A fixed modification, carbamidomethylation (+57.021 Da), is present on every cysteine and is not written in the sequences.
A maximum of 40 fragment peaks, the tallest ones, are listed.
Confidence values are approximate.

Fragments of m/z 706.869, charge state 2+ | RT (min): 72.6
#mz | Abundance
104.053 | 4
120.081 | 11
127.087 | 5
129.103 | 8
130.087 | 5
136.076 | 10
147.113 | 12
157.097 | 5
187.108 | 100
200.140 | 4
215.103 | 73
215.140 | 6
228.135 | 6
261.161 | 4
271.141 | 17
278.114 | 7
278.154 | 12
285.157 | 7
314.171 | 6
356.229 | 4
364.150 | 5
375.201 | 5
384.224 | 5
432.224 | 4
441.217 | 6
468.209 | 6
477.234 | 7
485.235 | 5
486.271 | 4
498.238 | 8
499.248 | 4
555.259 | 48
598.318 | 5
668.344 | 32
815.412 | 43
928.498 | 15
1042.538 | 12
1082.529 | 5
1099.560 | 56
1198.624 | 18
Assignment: DVVGNLFIGGYMK
Probability: 0.99
Molecular formula: C65H101N15O18S
Intensity explained: 94%
Protein match: EGF and laminin G domain-containing protein-like (LOC116295432, A0A6P8HRT5)
Measured neutral mass: 1411.723 Da
Cleavage: one end was not made by the enzyme
Residues whose order the peaks leave open: D1-V2
Peak assignments: Imm-M (104.05), Imm-F (120.08), y1-18 (129.10), y1-17 (130.09), Imm-Y (136.08), y1 (147.11), internal VG (157.10), a2 (187.11), internal NL-28 (200.14), b2 (215.10), internal NL (228.14), internal LF (261.16), internal VGN (271.14), internal GGY (278.11), y2 (278.15), internal GNL (285.16), b3 (314.17), internal NLF (375.20), internal VGNL (384.22), internal GNLF (432.22), y3 (441.22), b5-17 (468.21), b5 (485.24), y4 (498.24), y5 (555.26), b6 (598.32), y6 (668.34), y7 (815.41), y8 (928.50), y9 (1042.54), y10-17 (1082.53), y10 (1099.56), y11 (1198.62)

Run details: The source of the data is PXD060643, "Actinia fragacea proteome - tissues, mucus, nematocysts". The sample is from Actinia fragacea. Experimental condition: extract: SDT buffer protein extract, trypsin digest. Cleavage enzyme: trypsin. The fragmentation method was HCD, and the measurements were made on Q Exactive HF.